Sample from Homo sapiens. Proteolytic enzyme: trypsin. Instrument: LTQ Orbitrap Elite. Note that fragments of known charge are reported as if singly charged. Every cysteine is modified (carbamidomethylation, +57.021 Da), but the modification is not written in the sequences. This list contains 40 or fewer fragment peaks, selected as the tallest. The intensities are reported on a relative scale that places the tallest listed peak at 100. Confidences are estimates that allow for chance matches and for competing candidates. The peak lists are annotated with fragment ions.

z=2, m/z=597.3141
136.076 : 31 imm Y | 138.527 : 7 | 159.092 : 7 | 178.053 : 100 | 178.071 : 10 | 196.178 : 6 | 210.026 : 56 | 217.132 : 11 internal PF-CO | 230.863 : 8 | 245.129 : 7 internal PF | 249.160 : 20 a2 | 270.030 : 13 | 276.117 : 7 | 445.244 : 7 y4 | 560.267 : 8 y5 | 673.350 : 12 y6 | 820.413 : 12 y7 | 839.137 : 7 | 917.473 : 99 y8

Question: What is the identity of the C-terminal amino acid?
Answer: Lysine, K.

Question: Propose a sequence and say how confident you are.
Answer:
1) IYPFLDSPNK (99%)

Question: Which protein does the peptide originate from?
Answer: BCL-6 corepressor (BCOR, Q6W2J9), residues 203 to 212.

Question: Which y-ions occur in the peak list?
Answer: y4, y5, y6, y7 and y8.

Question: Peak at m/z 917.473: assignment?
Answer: m/z 917.473 corresponds to y8, i.e. the last 8 residues (PFLDSPNK), charge 1+.

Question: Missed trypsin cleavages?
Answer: There are none.